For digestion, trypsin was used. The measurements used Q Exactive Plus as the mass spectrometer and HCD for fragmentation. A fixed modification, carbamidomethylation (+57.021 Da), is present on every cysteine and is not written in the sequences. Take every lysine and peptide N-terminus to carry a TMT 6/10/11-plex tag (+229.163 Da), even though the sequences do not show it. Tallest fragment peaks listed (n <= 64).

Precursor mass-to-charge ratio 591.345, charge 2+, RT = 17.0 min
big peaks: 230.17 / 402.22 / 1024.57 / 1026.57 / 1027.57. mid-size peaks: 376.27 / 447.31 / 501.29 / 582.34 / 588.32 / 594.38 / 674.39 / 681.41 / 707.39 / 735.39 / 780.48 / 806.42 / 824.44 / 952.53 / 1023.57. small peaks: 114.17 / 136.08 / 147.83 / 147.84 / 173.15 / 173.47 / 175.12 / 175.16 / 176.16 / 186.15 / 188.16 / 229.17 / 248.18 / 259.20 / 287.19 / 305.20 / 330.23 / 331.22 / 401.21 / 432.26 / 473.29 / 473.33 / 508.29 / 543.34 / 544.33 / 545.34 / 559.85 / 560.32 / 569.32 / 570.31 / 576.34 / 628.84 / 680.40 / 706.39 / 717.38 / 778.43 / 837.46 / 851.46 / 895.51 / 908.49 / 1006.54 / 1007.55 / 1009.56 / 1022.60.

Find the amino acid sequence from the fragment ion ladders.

For the precursor at m/z 591.345 in charge state 2+, the neutral mass is 1180.675 Da.

y ions, from the C-terminus, starting at water plus a proton (19.018):
y1 376.27: +357.25 = K(+229.16)
y2 447.31: +71.04 = A
y3 594.38: +147.07 = F
y4 681.41: +87.03 = S
y5 780.48: +99.07 = V
y6 895.51: +115.03 = D
What remains between the final y ion and the whole peptide (MH+)? 286.17 = G with the terminal +229.16

b ions in order from the N-terminus, measured from a proton (1.007):
b1 287.19: +286.18 = G with the terminal +229.16
b2 402.22: +115.03 = D
b3 501.29: +99.07 = V
b4 588.32: +87.03 = S
b5 735.39: +147.07 = F
b6 806.42: +71.03 = A
Between the last b ion and the whole peptide (MH+ - H2O): 357.25 = K(+229.16)

The peptide in the match is GDVSFAK, at 1180.686 Da by calculation.

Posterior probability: 90%
Assigned peaks:
230.17  cleaved tag
259.20  a1
287.19  b1
376.27  y1
402.22  b2
447.31  y2
473.29  a3
501.29  b3
560.32  a4
570.31  b4-18
582.34  precursor-18^2
588.32  b4
594.38  y3
681.41  y4
707.39  a5
717.38  b5-18
735.39  b5
778.43  a6
780.48  y5
806.42  b6
895.51  y6
Likely interfering peptide: TTLEYAVR (2+, m/z 591.34): y1 175.12, b2 432.26, y4 508.29, b4 674.39, b5 837.46, y7 851.46, b6 908.49, b7 1007.55